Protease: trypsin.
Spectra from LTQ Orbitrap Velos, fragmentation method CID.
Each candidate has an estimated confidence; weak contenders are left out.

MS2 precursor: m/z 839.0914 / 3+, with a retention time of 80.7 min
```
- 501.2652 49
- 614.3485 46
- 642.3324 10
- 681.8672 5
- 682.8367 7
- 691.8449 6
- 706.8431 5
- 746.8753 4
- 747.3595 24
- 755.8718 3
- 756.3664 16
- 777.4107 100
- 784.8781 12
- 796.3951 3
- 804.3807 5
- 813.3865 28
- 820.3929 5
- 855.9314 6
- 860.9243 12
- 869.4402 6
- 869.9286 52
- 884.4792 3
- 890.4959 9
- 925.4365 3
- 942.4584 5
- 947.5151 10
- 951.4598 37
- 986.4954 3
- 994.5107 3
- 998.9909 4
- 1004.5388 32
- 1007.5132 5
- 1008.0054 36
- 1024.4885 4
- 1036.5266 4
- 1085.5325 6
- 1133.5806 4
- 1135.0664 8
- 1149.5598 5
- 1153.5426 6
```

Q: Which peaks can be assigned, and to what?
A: 501.2652 y5; 614.3485 y6; 681.8672 y13++; 682.8367 b12-H2O++; 691.8449 b12++; 747.3595 b13-H2O++; 756.3664 b13++; 777.4107 y7; 784.8781 b14++; 796.3951 b7; 804.3807 b15-H2O++; 813.3865 b15++; 860.9243 b16-H2O++; 869.9286 b16++; 890.4959 y8; 925.4365 b8; 942.4584 b17-H2O++; 947.5151 y9; 951.4598 b17++; 998.9909 b18-H2O++; 1004.5388 y10; 1008.0054 b18++; 1024.4885 b9; 1085.5325 y20++; 1133.5806 y11; 1135.0664 y21++; 1149.5598 b21++; 1153.5426 b10

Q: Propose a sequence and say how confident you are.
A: VFVSYAEEVEKTQ(deam)GGLYIPDAAK - 0.99

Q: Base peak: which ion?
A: The identity of the m/z 777.4107 peak is y7: the last 7 residues (YIPDAAK), charge 1+.

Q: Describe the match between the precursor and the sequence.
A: The deviation from the calculated m/z of 839.0916 is -0.2 ppm.

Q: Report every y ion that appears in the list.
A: y5, y6, y7, y8, y9, y10, y11, y13, y20 and y21.

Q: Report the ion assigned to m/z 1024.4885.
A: Ion b9 is the peak at m/z 1024.4885: the first 9 residues (VFVSYAEEV), charge 1+.